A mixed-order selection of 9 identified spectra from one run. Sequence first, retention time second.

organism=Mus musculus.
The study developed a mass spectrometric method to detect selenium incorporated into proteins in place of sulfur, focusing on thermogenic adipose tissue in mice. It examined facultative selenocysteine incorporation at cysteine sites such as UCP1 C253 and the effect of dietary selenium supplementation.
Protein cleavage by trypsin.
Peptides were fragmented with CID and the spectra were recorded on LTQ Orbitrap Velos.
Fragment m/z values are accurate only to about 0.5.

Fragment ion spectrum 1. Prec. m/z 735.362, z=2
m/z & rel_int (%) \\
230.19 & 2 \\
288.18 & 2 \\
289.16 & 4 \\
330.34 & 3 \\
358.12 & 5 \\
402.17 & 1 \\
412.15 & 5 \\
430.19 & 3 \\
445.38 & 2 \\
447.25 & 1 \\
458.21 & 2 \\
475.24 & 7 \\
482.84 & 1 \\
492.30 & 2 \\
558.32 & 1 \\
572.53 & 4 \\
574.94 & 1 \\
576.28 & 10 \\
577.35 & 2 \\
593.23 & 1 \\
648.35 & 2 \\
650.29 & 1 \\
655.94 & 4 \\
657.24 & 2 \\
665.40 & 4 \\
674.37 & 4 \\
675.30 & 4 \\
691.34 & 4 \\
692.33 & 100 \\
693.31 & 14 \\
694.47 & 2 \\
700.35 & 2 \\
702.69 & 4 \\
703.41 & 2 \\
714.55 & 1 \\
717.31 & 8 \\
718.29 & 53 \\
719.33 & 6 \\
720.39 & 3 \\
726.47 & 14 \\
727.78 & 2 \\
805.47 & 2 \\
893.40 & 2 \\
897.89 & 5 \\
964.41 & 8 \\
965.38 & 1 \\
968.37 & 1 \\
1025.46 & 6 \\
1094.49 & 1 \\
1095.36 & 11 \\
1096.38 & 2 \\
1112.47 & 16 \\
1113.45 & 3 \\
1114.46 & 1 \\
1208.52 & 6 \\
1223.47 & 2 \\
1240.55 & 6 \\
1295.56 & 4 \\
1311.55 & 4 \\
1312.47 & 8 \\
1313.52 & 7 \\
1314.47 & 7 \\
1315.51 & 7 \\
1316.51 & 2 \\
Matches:
1. (tmt)-QSGYC(nem)AMISR [very strong, 99%]
Ions assigned: [(1112.47, "y9"), (726.47, "prec-H2O++"), (1095.36, "b7"), (964.41, "b6"), (1025.46, "y8"), (1208.52, "b8"), (289.16, "y5++"), (1295.56, "b9"), (665.40, "b4"), (330.34, "a1"), (1113.45, "y9 isotope"), (648.35, "b4-NH3"), (1096.38, "b7 isotope"), (893.40, "b5"), (965.38, "b6 isotope")]
Recorded at 27.8 min

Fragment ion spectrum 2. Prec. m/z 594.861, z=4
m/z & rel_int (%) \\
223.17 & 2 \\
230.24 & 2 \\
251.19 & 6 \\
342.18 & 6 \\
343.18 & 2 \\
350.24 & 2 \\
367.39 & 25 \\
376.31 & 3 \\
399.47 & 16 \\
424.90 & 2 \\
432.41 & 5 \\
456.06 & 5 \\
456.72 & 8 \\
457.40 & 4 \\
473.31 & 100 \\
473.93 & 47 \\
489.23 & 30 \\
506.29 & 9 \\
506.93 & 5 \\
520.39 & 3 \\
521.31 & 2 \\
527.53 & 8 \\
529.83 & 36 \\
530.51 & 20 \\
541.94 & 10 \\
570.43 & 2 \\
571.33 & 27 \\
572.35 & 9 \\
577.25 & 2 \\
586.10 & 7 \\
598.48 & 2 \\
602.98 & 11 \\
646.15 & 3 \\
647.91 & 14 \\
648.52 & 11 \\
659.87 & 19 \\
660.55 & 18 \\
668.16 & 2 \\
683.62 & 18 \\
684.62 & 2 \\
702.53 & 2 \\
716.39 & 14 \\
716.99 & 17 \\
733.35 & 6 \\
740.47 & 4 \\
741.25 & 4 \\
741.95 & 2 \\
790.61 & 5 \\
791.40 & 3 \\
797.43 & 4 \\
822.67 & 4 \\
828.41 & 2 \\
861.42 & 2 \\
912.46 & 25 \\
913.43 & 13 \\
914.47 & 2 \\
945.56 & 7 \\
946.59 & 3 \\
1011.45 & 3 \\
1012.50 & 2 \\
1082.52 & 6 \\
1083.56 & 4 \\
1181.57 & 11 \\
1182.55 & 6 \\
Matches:
1. (tmt)-LLDPEDVAVHLPDK(tmt)K(tmt) [very strong, 99%]
Ions assigned: [(473.31, "y4++"), (529.83, "y5++"), (489.23, "y9+++"), (571.33, "b3"), (912.46, "b6"), (367.39, "y2++"), (659.87, "b10++"), (683.62, "y8++"), (716.39, "b11++"), (647.91, "y7++"), (913.43, "b6 isotope"), (602.98, "y12+++"), (1181.57, "b9"), (541.94, "b8++"), (506.29, "b7++"), (572.35, "b3 isotope"), (527.53, "y10+++"), (456.72, "b6++"), (945.56, "y4"), (1082.52, "b8"), (1182.55, "b9 isotope"), (790.61, "y10++"), (1083.56, "b8 isotope"), (797.43, "b5"), (822.67, "b13++"), (946.59, "y4 isotope"), (1011.45, "b7"), (376.31, "y1"), (598.48, "y6++"), (424.90, "y3++"), (1012.50, "b7 isotope")]
Recorded at 65.7 min

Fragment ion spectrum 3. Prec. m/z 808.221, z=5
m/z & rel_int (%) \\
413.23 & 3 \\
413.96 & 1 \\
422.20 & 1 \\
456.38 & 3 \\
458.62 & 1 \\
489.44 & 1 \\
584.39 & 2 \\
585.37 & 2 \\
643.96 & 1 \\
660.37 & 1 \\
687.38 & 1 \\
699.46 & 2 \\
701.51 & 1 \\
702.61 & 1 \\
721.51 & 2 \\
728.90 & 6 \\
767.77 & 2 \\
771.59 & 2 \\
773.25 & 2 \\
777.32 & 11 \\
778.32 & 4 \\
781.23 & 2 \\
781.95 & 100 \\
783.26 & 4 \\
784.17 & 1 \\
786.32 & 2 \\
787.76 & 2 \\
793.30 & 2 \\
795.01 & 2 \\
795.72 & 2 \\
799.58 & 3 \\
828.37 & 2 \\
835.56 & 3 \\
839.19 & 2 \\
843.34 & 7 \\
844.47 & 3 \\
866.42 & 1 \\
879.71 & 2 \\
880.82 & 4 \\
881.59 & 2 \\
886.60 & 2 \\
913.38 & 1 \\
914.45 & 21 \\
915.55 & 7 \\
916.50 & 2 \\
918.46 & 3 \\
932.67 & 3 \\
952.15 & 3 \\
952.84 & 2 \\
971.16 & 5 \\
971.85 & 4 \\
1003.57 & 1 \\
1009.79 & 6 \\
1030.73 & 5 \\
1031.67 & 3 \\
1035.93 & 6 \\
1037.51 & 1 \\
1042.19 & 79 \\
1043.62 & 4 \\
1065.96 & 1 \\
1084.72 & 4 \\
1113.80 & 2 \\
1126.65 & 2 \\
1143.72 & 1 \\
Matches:
1. (tmt)-LLQDSGAPDGTLNIIHGQHDAVNFIC(nem)DHPDIK(tmt) [very strong, 99%]
Ions assigned: [(1042.19, "y25+++"), (914.45, "b7"), (915.55, "b7 isotope"), (843.34, "b6"), (1030.73, "b18++"), (844.47, "b6 isotope"), (456.38, "b2"), (699.46, "b4"), (584.39, "b3")]
Recorded at 90.8 min

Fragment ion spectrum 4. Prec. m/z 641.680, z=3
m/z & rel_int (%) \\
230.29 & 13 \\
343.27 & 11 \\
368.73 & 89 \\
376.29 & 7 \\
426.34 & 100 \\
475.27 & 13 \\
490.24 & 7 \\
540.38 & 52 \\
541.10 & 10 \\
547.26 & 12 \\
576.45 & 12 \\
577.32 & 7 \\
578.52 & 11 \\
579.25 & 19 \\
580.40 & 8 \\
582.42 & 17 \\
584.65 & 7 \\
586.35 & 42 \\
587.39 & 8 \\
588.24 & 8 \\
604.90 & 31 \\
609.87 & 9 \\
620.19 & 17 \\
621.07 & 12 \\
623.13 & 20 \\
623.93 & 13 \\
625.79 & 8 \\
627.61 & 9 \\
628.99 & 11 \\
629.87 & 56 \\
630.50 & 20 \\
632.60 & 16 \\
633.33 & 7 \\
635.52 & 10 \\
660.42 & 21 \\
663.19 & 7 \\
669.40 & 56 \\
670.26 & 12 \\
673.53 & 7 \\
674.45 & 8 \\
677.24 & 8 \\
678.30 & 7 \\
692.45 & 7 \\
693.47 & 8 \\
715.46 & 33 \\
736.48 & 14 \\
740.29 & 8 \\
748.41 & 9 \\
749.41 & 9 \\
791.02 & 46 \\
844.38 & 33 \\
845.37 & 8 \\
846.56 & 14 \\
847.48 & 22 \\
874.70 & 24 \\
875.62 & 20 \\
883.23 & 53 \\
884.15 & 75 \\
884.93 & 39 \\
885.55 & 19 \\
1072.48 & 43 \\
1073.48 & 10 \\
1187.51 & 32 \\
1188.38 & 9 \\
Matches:
1. (tmt)-IGADEEIDDFK(tmt)GR [very strong, 99%]
Ions assigned: [(426.34, "y5++"), (368.73, "y4++"), (669.40, "y9++"), (540.38, "y7++"), (791.02, "y12++"), (1072.48, "b8"), (586.35, "b4"), (844.38, "b6"), (715.46, "b5"), (1187.51, "b9"), (604.90, "y8++"), (660.42, "y9-H2O++"), (736.48, "y4"), (846.56, "b11++"), (343.27, "b1"), (1073.48, "b8 isotope"), (1188.38, "b9 isotope"), (587.39, "b4 isotope"), (845.37, "b6 isotope")]
Recorded at 35.4 min

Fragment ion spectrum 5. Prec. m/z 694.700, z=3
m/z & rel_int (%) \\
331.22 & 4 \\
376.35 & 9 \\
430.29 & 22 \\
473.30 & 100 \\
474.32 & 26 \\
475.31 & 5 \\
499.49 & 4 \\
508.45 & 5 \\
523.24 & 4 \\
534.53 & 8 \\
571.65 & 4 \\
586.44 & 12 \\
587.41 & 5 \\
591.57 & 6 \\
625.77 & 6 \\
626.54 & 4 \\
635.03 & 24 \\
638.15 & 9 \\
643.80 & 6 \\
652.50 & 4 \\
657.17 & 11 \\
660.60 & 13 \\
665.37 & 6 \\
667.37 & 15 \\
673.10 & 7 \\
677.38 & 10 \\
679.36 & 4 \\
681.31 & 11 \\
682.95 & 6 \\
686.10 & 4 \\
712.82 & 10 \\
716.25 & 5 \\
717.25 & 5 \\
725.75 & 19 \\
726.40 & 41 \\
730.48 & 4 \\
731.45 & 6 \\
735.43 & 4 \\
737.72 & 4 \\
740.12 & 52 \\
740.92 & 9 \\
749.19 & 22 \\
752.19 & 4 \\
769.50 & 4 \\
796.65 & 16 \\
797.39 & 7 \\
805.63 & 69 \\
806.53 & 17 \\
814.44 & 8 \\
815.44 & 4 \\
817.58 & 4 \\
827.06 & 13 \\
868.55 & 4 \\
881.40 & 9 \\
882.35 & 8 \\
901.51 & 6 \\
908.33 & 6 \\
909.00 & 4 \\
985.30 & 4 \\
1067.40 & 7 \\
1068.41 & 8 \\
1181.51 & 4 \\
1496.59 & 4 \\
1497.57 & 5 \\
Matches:
1. (tmt)-FFDELWNSC(nem)LPK(tmt) [very strong, 99%]
Ions assigned: [(473.30, "y2"), (805.63, "b10++"), (740.12, "b9-H2O++"), (474.32, "y2 isotope"), (635.03, "b8++"), (749.19, "b9++"), (796.65, "b10-H2O++ or y4-H2O"), (586.44, "y3"), (376.35, "y1"), (881.40, "b5"), (534.53, "b6++"), (814.44, "y4"), (1067.40, "b6"), (797.39, "y4-NH3"), (591.57, "b7++"), (625.77, "b8-H2O++"), (901.51, "y5"), (587.41, "y3 isotope"), (508.45, "y6++"), (1181.51, "b7"), (1496.59, "b9"), (815.44, "y4 isotope")]
Recorded at 144.5 min

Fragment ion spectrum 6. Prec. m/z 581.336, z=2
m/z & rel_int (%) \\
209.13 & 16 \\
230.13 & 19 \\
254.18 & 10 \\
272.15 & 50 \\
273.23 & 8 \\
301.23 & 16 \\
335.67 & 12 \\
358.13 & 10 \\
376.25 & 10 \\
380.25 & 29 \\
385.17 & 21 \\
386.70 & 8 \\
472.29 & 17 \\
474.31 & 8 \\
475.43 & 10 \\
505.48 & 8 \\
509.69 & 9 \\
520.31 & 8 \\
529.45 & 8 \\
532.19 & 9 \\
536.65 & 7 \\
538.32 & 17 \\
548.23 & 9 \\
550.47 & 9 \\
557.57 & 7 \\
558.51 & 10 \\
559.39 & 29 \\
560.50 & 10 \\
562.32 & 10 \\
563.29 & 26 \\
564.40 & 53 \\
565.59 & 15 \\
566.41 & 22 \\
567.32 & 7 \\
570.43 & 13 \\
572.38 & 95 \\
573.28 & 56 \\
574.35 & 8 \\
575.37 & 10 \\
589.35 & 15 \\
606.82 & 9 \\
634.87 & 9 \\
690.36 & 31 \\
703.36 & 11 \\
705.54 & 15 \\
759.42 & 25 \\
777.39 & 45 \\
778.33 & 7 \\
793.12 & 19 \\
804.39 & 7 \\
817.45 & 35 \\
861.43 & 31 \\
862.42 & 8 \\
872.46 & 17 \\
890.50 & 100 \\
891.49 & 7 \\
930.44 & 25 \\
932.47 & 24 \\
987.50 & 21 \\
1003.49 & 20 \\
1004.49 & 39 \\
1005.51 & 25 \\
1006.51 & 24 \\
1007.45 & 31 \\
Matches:
1. (tmt)-AGTNPFIGR [very strong, 99%]
Ions assigned: [(572.38, "prec-H2O++"), (817.45, "b6"), (861.43, "y8"), (930.44, "b7"), (987.50, "b8"), (301.23, "b1"), (589.35, "y5"), (703.36, "y6"), (358.13, "b2"), (474.31, "y4-H2O"), (862.42, "y8 isotope"), (804.39, "y7")]
Recorded at 23.3 min

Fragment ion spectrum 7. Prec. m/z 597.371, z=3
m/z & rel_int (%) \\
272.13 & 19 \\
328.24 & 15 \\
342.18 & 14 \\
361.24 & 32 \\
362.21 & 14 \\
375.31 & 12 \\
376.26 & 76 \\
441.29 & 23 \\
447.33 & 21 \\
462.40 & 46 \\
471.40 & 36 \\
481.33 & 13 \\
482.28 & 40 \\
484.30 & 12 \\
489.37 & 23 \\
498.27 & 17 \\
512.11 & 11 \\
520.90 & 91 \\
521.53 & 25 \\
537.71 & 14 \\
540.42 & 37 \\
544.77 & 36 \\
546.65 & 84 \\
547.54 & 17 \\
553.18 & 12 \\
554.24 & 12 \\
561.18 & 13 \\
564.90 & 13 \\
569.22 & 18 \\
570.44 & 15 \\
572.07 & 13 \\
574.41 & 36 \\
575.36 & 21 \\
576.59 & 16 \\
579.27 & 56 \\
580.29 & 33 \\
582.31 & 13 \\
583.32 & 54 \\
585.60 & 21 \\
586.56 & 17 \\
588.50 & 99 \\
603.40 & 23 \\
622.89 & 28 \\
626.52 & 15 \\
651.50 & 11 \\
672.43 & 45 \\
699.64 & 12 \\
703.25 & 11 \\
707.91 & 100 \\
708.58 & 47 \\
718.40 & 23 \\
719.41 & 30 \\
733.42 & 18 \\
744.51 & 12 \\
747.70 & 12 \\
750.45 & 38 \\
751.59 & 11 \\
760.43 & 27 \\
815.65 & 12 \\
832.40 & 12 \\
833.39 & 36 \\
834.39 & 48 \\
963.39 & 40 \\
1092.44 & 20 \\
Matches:
1. (tmt)-QLAAQSLVFNLK(tmt) [very strong, 99%]
Ions assigned: [(707.91, "b11++"), (520.90, "b8++"), (376.26, "y1"), (462.40, "b7-H2O++"), (482.28, "y6++"), (750.45, "y4"), (471.40, "b2 or b7++"), (603.40, "y3"), (489.37, "y2"), (733.42, "y4-NH3"), (651.50, "b10++ or y10-H2O++"), (751.59, "y4 isotope")]
Recorded at 80.2 min

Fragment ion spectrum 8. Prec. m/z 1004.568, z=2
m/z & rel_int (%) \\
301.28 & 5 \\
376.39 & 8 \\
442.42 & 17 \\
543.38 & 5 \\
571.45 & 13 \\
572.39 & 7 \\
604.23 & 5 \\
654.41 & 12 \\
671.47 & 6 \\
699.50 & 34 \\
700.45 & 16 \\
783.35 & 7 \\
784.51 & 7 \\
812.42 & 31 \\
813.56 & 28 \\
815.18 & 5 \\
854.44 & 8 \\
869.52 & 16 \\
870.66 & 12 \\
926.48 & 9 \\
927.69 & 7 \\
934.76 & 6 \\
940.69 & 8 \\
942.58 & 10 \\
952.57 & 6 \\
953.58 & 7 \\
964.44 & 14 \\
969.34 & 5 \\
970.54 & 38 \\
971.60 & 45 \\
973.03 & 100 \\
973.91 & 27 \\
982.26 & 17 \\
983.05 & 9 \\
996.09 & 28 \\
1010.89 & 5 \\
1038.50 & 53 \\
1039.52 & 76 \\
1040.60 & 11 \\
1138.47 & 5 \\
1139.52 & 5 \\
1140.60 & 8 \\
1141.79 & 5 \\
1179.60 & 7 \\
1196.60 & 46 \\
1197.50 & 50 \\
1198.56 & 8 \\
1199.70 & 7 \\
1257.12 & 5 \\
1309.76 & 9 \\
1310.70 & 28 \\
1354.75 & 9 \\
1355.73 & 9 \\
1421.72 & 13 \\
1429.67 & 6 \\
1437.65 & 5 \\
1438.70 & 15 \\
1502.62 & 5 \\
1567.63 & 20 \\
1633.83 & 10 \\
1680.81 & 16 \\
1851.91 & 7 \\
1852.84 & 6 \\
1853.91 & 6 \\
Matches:
1. (tmt)-VIEQLGTPSAEFMK(tmt) [very strong, 99%]
Ions assigned: [(1038.50, "y7"), (1196.60, "y9"), (970.54, "b7"), (699.50, "b4"), (812.42, "b5"), (442.42, "b2"), (869.52, "b6"), (700.45, "b4 isotope"), (571.45, "b3"), (654.41, "y3"), (942.58, "a7"), (1309.76, "y10"), (1355.73, "b11 isotope"), (1354.75, "b11"), (376.39, "y1"), (854.44, "y5"), (783.35, "y4"), (1179.60, "y9-NH3"), (953.58, "b7-NH3"), (952.57, "b7-H2O"), (671.47, "a4"), (1139.52, "y8"), (301.28, "a1"), (543.38, "a3"), (1437.65, "y11")]
Recorded at 73.8 min

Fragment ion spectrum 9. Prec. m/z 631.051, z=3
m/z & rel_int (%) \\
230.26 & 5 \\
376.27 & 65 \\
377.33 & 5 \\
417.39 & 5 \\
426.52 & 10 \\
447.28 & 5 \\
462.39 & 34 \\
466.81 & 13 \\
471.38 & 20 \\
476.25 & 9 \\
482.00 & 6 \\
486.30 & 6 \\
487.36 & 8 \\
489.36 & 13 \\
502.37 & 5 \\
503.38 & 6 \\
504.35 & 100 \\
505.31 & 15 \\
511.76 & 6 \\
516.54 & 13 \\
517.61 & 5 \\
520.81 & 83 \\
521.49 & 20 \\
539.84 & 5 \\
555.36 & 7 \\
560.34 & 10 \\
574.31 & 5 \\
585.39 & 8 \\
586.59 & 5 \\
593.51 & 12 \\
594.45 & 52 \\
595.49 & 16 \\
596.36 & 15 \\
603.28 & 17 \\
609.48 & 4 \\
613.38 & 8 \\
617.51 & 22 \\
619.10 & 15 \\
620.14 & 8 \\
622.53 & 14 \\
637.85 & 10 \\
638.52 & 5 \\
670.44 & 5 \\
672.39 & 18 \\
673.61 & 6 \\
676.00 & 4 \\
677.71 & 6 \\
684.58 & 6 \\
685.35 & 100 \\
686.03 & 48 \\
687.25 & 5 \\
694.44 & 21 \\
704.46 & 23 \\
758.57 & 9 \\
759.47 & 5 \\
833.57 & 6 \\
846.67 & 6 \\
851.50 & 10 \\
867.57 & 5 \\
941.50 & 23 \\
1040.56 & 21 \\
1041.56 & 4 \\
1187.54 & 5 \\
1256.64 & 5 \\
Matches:
1. (tmt)-LESLPTAVFSLQK(tmt) [very strong, 99%]
Ions assigned: [(504.35, "y2"), (685.35, "b11-H2O++"), (520.81, "b8++"), (376.27, "y1"), (594.45, "b9++"), (462.39, "b7-H2O++"), (704.46, "y4"), (941.50, "b7"), (617.51, "y3"), (694.44, "b11++"), (1040.56, "b8"), (471.38, "b7++"), (672.39, "b4"), (505.31, "y2 isotope"), (466.81, "y6-H2O++"), (637.85, "b10++"), (851.50, "y5"), (758.57, "b12++"), (476.25, "y6++"), (585.39, "b9-H2O++"), (487.36, "y2-NH3"), (833.57, "y5-H2O"), (486.30, "y2-H2O"), (377.33, "y1 isotope"), (1256.64, "b10-H2O"), (1187.54, "b9"), (502.37, "y7-H2O++"), (1041.56, "b8 isotope")]
Recorded at 104.1 min